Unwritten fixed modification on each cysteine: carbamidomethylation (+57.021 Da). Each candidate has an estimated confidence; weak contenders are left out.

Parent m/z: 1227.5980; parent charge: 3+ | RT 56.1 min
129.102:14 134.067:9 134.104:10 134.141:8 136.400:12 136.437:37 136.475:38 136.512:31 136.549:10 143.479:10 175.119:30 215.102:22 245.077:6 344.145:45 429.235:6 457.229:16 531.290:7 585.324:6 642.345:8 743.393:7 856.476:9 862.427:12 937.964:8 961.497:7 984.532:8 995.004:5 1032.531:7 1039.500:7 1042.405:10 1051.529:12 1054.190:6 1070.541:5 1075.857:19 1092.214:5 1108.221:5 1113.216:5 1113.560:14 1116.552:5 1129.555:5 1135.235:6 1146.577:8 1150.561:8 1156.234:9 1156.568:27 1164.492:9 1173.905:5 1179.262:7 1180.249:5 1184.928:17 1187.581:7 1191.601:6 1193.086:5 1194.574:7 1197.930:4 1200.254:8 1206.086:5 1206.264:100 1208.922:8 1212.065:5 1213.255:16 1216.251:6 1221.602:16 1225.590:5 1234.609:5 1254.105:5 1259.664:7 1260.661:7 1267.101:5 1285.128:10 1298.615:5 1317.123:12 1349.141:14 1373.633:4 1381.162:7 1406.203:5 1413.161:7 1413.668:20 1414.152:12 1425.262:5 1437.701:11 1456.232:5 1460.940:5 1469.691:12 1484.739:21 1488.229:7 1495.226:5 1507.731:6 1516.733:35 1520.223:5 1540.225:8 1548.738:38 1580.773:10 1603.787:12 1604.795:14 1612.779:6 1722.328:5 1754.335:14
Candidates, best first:
- VDELKGTLQTM(+15.99)M(+15.99)AENIRDNTELNAVTTELQDR - 99%
Modifications: oxidation on M11 and oxidation on M12
Chemical formula: C150H254N44O59S2
Precursor error: +1.4 ppm
Backbone bonds with an ion: 20 of 31
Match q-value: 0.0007
Species: Caenorhabditis elegans
Order not fixed by the main ion series: M11-E14, N15-I16, R17-D18, N19-E21, T26-E28, L29-D31
Fragment matches:
* 175.119 = y1
* 215.102 = b2
* 344.145 = b3
* 429.235 = a4
* 457.229 = b4
* 531.290 = y4
* 585.324 = b5
* 642.345 = b6
* 743.393 = b7
* 856.476 = b8
* 862.427 = y7
* 937.964 = y16++
* 961.497 = y8
* 984.532 = b9
* 1032.531 = y9
* 1039.500 = b18++
* 1051.529 = y18++
* 1113.216 = y29+++
* 1113.560 = y29+++ M+1
* 1129.555 = y10-NH3
* 1146.577 = y10
* 1156.234 = y30+++
* 1156.568 = y30+++ M+1
* 1194.574 = y31+++
* 1206.264 = precursor-CH4SO+++
* 1221.602 = precursor-H2O+++
* 1259.664 = y11
* 1260.661 = y11 M+1
* 1298.615 = y22++
* 1317.123 = y23-CH4SO++
* 1349.141 = y23++
* 1381.162 = y24-CH4SO++
* 1413.161 = y24++
* 1413.668 = y24++ M+1
* 1437.701 = y25-CH4SO++
* 1469.691 = y25++
* 1488.229 = y26-CH4SO++
* 1516.733 = y27-CH4SO++
* 1520.223 = y26++
* 1540.225 = y27-NH3++
* 1548.738 = y27++
* 1580.773 = y28-CH4SO++
* 1603.787 = y14
* 1604.795 = y14 M+1
* 1612.779 = y28++

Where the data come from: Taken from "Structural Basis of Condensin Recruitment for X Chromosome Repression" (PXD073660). The biological source of the sample is Caenorhabditis elegans. Sample details: treatment: BS3 cross-linking; dose: 0.5 mM BS3; extract: in-gel trypsin digest of cross-linked bands. The proteins underwent trypsin digestion. Instrument: Orbitrap Ascend.